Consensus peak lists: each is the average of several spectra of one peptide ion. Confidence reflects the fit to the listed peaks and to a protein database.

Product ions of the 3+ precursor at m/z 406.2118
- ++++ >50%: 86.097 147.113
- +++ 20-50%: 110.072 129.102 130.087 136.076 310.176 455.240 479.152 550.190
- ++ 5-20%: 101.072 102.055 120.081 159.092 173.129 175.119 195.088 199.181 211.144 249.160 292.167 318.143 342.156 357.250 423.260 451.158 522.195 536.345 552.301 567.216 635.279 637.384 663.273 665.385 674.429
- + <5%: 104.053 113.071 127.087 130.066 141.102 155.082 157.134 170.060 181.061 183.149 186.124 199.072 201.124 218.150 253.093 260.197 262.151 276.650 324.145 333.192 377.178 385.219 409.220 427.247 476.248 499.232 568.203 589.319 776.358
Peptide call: EDDHAILIYK
How sure: near certain, 99%
Alternatives: nothing close
Monoisotopic mass: 1215.6136 Da
Taxon: Escherichia coli
Explained peaks: 147.113 is y1; 310.176 is y2; 423.260 is y3; 536.345 is y4; 568.203 is b5; 129.102 is y1-H2O; 130.087 is y1-NH3; 292.167 is y2-H2O; 479.152 is b4-H2O; 550.190 is b5-H2O; 663.273 is b6-H2O; 776.358 is b7-H2O; 102.055 is a1; 253.093 is int(DH); 86.097 is immonium L/I; 110.072 is immonium H; 136.076 is immonium Y

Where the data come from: Sample origin: Escherichia coli. Precursor fragmentation: HCD.